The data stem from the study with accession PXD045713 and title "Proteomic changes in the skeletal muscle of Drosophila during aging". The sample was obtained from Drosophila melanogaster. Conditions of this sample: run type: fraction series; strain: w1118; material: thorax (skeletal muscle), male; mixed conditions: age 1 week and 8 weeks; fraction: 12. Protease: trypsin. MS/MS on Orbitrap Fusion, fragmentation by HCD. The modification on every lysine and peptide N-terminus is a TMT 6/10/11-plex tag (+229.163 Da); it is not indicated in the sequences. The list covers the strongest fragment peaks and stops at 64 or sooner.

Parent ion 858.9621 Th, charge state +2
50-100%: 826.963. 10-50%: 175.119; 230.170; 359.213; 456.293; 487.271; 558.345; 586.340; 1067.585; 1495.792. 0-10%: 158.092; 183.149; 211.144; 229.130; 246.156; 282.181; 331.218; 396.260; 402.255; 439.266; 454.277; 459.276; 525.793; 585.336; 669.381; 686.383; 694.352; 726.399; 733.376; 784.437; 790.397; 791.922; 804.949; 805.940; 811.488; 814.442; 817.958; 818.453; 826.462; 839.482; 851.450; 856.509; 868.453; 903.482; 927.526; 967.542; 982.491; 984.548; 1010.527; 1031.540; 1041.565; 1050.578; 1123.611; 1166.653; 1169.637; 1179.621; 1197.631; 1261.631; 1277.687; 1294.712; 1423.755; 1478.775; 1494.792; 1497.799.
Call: EQVM[Oxidation]GLQTEPLAR [99%]
Formula: C70[13C]4H126N19[15N]O24S | Calculated mass: 1715.9079 Da | Bond coverage: 11 of 12 | Protein match: Probable pseudouridine-5'-phosphatase (Gs1l, Q94529) | Species: Drosophila melanogaster | Measured neutral mass: 1715.910 Da | Order taken from the database: P10-L11
Peak labels: 158.09 (y1-NH3) | 175.12 (y1) | 183.15 (internal PL-CO) | 211.14 (internal PL) | 229.13 (y2-NH3) | 230.17 (intact tag) | 246.16 (y2) | 282.18 (internal PLA) | 331.22 (a1) | 359.21 (b1) | 439.27 (y4-NH3) | 456.29 (y4) | 459.28 (a2) | 487.27 (b2) | 558.35 (a3) | 585.34 (y5) | 586.34 (b3) | 669.38 (b4-CH4SO) | 686.38 (y6) | 726.40 (b5-CH4SO) | 733.38 (b4) | 790.40 (b5) | 814.44 (y7) | 826.96 (parent-CH4SO 2+) | 839.48 (b6-CH4SO) | 903.48 (b6) | 927.53 (y8) | 967.54 (b7-CH4SO) | 984.55 (y9) | 1031.54 (b7) | 1067.59 (y10-CH4SO) | 1166.65 (y11-CH4SO) | 1197.63 (b9-CH4SO) | 1261.63 (b9) | 1294.71 (y12-CH4SO)